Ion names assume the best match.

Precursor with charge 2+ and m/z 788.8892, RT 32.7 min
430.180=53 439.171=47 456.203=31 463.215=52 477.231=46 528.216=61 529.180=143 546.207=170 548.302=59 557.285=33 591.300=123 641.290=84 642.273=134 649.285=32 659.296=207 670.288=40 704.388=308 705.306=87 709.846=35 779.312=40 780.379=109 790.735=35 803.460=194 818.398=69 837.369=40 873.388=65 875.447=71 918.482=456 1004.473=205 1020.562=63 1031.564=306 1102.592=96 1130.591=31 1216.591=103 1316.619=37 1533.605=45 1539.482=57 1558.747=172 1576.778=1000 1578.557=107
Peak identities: 591.300: y5 | 704.388: y6 | 803.460: y7 | 918.482: y8 | 1031.564: y9 | 1102.592: y10 | 709.846: y13^2 | 546.207: b6 | 659.296: b7 | 873.388: b9 | 1216.591: b12 | 529.180: b6-NH3 | 641.290: b7-H2O | 642.273: b7-NH3 | 780.379: prec-NH3^2 | 1576.778: prec
ID: GTDSNAIDVLTEVSR
Confidence: 99%
PTMs: none
Chemical formula: C64H109N19O27
Monoisotopic mass: 1575.7740 Da
Mass error: -6.5 ppm
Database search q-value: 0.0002

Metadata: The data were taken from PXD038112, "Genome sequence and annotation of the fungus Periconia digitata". Taxonomy: Periconia digitata. Experimental condition: strain: Y3 (CNCM I-4278); material: mycelium. Protease for the digest: trypsin. Spectra from timsTOF Pro.